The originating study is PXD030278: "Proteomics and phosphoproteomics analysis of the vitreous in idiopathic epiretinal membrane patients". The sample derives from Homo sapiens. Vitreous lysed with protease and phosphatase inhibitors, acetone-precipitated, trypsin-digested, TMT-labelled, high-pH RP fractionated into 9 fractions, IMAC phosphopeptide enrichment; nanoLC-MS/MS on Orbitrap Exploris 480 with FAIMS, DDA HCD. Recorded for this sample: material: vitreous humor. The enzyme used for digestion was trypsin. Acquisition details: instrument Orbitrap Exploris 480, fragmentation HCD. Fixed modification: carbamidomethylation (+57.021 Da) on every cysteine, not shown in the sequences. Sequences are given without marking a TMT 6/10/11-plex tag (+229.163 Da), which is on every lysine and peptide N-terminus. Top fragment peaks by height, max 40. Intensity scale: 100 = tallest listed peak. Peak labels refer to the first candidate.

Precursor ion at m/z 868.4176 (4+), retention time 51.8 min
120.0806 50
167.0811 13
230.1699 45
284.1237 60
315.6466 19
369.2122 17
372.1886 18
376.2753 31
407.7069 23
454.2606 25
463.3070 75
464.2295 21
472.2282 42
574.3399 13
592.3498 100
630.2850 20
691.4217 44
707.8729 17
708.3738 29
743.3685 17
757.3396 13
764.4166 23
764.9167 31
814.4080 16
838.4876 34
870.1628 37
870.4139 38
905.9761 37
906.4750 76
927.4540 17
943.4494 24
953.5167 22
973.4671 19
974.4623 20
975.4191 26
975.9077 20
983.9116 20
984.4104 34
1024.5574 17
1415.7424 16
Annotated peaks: -
Best match: unidentified